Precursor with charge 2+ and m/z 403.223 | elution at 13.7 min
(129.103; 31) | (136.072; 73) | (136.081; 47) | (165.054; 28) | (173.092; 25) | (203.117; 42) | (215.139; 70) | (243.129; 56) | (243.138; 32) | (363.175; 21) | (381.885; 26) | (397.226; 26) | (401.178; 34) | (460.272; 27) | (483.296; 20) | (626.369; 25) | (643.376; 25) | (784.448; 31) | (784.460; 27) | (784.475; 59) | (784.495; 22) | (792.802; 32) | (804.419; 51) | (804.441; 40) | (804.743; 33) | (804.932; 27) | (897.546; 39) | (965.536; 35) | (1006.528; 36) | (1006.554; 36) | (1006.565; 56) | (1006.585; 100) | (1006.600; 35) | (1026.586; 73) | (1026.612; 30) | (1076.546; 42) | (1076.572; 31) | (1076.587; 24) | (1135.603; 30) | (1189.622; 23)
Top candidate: not identified

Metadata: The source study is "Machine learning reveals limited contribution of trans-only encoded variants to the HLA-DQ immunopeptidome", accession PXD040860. This one is from Homo sapiens. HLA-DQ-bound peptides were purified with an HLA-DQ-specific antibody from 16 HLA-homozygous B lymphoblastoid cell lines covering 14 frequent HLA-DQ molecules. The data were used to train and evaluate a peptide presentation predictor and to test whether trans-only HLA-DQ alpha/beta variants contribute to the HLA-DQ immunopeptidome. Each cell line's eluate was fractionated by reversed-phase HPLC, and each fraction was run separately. Experimental condition: run type: fraction series; strain: IHW09063; material: HLA-homozygous B lymphoblastoid cells; medium: RPMI with 15% fetal bovine serum and sodium pyruvate; extract: HLA-DQ-bound peptides (SPVL3 antibody affinity eluate); fraction: RP-HPLC fraction 19. Take into account that no protease digestion was applied to these peptides. MS/MS acquired on TripleTOF 5600.